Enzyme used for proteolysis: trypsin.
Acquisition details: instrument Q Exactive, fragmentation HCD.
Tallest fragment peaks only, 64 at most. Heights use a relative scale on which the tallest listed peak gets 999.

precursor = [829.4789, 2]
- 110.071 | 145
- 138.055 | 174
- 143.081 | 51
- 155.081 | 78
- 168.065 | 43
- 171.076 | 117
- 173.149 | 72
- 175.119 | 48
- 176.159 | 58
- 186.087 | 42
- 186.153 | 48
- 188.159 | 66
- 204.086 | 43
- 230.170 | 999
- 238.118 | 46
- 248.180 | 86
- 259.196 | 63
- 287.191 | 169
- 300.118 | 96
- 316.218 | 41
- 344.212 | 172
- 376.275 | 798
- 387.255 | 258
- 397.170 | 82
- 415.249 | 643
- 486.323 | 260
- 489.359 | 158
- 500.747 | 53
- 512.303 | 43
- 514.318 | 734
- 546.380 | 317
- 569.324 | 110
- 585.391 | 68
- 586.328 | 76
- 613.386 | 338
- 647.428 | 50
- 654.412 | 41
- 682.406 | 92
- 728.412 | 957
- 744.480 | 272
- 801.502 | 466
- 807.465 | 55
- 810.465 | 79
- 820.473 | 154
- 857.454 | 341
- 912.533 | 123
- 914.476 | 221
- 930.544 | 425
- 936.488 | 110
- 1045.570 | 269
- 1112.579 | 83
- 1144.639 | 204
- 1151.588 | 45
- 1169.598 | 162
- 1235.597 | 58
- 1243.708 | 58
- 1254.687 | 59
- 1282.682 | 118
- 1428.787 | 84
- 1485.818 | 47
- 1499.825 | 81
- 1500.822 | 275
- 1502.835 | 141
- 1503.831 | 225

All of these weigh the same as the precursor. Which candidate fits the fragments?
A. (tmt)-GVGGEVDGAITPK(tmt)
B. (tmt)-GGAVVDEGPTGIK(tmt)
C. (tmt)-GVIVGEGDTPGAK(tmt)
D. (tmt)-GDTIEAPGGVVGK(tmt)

Candidate B. Totals of matched b and y ions: 5 for A, 21 for B, 3 for C and 3 for D.

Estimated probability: 99%
Peaks accounted for: y1 = 376.275, y2 = 489.359, y3 = 546.380, y4 = 647.428, y5 = 744.480, y6 = 801.502, y7 = 930.544, y8 = 1045.570, y9 = 1144.639, y10 = 1243.708, b1 = 287.191, b2 = 344.212, b3 = 415.249, b4 = 514.318, b5 = 613.386, b6 = 728.412, b7 = 857.454, b8 = 914.476, b10 = 1112.579, b11 = 1169.598, b12 = 1282.682, y7-H2O = 912.533, b11-H2O = 1151.588, a1 = 259.196, a2 = 316.218, a3 = 387.255, a4 = 486.323, a5 = 585.391, a12 = 1254.687, precursor-H2O++ = 820.473, internal GP = 155.081, whole tag = 230.170